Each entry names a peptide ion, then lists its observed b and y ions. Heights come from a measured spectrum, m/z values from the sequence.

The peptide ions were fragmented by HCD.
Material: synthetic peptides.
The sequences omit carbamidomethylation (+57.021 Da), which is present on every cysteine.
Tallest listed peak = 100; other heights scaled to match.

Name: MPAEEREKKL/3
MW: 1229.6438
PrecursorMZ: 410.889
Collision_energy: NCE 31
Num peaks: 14
132.10 10 y1
229.10 2 b2
260.20 30 y2
300.14 2 b3
388.29 7 y3
401.74 9 y6++
466.26 6 y7++
486.23 5 b8++
501.78 51 y8++
550.31 100 y9++
673.44 10 y5
802.48 20 y6
931.52 39 y7
1002.56 57 y8

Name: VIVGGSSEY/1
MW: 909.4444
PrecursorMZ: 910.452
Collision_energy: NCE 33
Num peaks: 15
182.08 9 y1
213.16 100 b2
311.12 10 y2
312.23 13 b3
369.25 7 b4
398.16 11 y3
426.27 7 b5
485.19 2 y4
513.30 4 b6
542.21 4 y5
599.23 10 y6
600.34 3 b7
698.30 19 y7
729.38 2 b8
811.38 1 y8

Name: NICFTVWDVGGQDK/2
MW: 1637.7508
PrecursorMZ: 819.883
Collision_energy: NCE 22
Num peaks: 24
147.11 2 y1
228.13 48 b2
262.14 7 y2
388.16 45 b3
390.20 2 y3
447.22 12 y4
504.24 33 y5
535.23 12 b4
603.31 18 y6
636.28 16 b5
706.32 69 y12++
718.34 50 y7
735.35 18 b6
762.86 6 y13++
904.42 100 y8
921.43 7 b7
1003.48 33 y9
1036.46 4 b8
1104.53 51 y10
1135.52 6 b9
1192.55 2 b10
1251.60 46 y11
1377.63 1 b12
1411.63 69 y12

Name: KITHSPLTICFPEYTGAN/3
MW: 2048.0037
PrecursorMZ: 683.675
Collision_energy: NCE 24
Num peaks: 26
133.06 100 y1
204.10 16 y2
261.12 13 y3
362.17 16 y4
389.23 4 b7++
439.76 6 b8++
480.29 2 b4
496.30 9 b9++
525.23 3 y5
567.32 5 b5
576.32 12 b10++
649.85 20 b11++
698.38 3 b12++
751.33 11 y7
762.90 27 b13++
777.46 2 b7
844.43 20 b14++
878.51 3 b8
894.95 20 b15++
898.39 4 y8
923.46 37 b16++
958.98 62 b17++
991.59 5 b9
1058.42 2 y9
1151.62 3 b10
1298.69 5 b11

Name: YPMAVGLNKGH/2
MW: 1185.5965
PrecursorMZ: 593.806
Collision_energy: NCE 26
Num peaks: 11
156.08 100 y1
213.10 8 y2
261.12 8 b2
392.16 4 b3
463.20 12 b4
463.75 8 y9++
512.27 58 y10++
625.34 35 y6
724.41 27 y7
795.45 19 y8
926.49 27 y9

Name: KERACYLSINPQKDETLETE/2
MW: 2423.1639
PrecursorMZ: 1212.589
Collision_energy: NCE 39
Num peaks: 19
148.06 16 y1
249.11 21 y2
414.25 25 b3
485.28 11 b4
618.31 17 b10++
645.31 10 b5
666.84 6 b11++
808.38 22 b6
852.43 11 b14++
916.95 5 b15++
921.46 37 b7
967.48 3 b16++
1008.49 32 b8
1088.54 4 b18++
1121.58 31 b9
1189.56 4 y10
1235.62 100 b10
1332.67 4 b11
1460.73 6 b12

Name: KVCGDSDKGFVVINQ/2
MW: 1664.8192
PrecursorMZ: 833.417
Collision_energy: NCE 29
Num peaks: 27
147.08 58 y1
228.17 13 b2
261.12 100 y2
374.20 27 y3
388.20 9 b3
445.22 3 b4
473.27 9 y4
547.75 18 b10++
560.25 18 b5
572.34 4 y5
597.28 49 b11++
639.82 16 y12++
646.82 65 b12++
703.36 39 b13++
760.38 25 b14++
762.31 26 b7
890.40 15 b8
904.53 4 y8
947.43 6 b9
1094.49 17 b10
1106.58 3 y10
1193.56 29 b11
1278.63 6 y12
1292.63 38 b12
1405.71 21 b13
1438.66 8 y13
1519.76 3 b14

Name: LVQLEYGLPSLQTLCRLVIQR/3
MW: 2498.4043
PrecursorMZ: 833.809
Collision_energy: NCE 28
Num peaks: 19
175.12 4 y1
213.16 15 b2
341.22 43 b3
416.26 1 y3
454.30 9 b4
583.34 8 b5
643.87 1 y10++
700.41 1 y11++
743.93 2 y12++
746.41 2 b6
792.46 100 y13++
803.43 3 b7
849.00 16 y14++
877.51 91 y15++
916.51 2 b8
959.04 100 y16++
1023.56 79 y17++
1080.10 60 y18++
1144.13 21 y19++

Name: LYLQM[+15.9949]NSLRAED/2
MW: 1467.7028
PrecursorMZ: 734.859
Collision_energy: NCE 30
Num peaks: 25
134.04 4 y1
263.09 5 y2
277.15 100 b2
334.12 4 y3
390.24 15 b3
476.21 2 y8++
490.23 26 y4
518.30 6 b4
540.24 15 y9++
568.30 9 b9++
596.78 26 y10++
603.31 13 y5
603.82 5 b10++
665.33 3 b5
668.34 7 b11++
678.32 6 y11++
690.34 21 y6
804.38 37 y7
866.41 2 b7
951.42 58 y8
1079.48 35 y9
1135.59 4 b9
1192.56 37 y10
1206.63 2 b10
1355.63 5 y11

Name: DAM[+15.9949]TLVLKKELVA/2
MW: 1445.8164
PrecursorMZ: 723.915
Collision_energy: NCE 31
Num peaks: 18
187.07 38 b2
189.12 62 y2
334.11 97 b3
435.15 100 b4
548.24 92 b5
557.37 27 y10++
559.34 62 y5
573.32 49 b10++
629.86 81 b11++
630.88 62 y11++
647.31 38 b6
679.39 62 b12++
687.44 62 y6
800.52 84 y7
899.59 97 y8
1012.68 41 y9
1113.72 22 y10
1145.62 24 b10

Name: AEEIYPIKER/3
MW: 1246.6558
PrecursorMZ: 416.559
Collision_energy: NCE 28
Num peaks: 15
175.12 8 y1
201.09 32 b2
304.16 4 y2
321.70 61 y5++
330.13 4 b3
403.23 58 y6++
432.26 16 y3
443.21 1 b4
459.77 9 y7++
524.30 38 y8++
545.34 11 y4
588.82 16 y9++
642.39 100 y5
805.46 29 y6
918.54 4 y7

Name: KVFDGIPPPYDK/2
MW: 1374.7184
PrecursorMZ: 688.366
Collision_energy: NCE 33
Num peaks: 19
147.11 5 y1
228.17 4 b2
262.14 12 y2
375.24 3 b3
379.22 3 b7++
425.20 5 y3
490.27 4 b4
522.26 20 y4
547.29 2 b5
619.31 46 y5
660.37 19 b6
716.36 100 y6
757.42 3 b7
829.45 1 y7
854.48 1 b8
886.47 2 y8
1001.49 3 y9
1148.56 6 y10
1247.63 2 y11